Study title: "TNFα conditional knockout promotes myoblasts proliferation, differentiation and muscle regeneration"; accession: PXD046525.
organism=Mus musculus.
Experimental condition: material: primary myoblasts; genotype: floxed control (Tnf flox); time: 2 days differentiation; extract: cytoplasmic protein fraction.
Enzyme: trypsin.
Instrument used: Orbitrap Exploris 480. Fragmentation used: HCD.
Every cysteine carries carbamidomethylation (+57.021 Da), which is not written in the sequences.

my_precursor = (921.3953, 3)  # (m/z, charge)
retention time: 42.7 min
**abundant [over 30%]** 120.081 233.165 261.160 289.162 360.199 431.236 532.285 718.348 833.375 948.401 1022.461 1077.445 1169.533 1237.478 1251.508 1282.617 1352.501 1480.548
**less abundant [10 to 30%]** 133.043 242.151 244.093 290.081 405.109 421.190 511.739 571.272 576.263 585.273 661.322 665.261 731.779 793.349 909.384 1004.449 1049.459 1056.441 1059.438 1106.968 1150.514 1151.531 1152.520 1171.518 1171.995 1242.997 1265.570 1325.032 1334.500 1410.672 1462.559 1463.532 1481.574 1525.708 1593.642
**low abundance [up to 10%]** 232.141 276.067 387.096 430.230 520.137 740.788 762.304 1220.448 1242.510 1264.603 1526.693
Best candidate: IFCEDKQTFLQDCEDDGETAAGGR [secure, 99%]
Mods: only the fixed ones
Formula: C113H172N32O45S2
Mass error: +1.6 ppm
Share of listed intensity explained: 89%
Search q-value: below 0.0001
Species: Mus musculus
Precursor neutral mass: 2761.164 Da
Peak annotations:
ion	m/z
y2 +GR	232.141
y3 +G	289.162
y4 +A	360.199
y5 +A	431.236
y6 +T	532.285
y7 +E	661.322
y8 +G	718.348
y9 +D	833.375
y10 +D	948.401
y11 +E	1077.445
y12 +C	1237.478
y13 +D	1352.501
y14 +Q	1480.548
y14^2+	740.788
y15 +L	1593.642
y19^2+	1049.459
y20^2+ +D	1106.968
y22^2+ +CE	1251.508
y23^2+ +F	1325.032
b2 +IF	261.160
b3 +C	421.190
b5 +ED	665.261
b6 +K	793.349
b8 +QT	1022.461
b8^2+	511.739
b9 +F	1169.533
b9^2+	585.273
b10 +L	1282.617
b11 +Q	1410.672
b12 +D	1525.708
y11-H2O	1059.438
y12-NH3	1220.448
y13-H2O	1334.500
y14-H2O	1462.559
y14-NH3	1463.532
y14-H2O^2+	731.779
y22-H2O^2+	1242.510
y22-NH3^2+	1242.997
b8-H2O	1004.449
b9-H2O^2+	576.263
b10-H2O	1264.603
a2	233.165
int. LQ	242.151
int. QD	244.093
int. DC	276.067
int. CE	290.081
int. CED-H2O	387.096
int. CED	405.109
int. DCED	520.137
immonium F	120.081
immonium C(cam)	133.043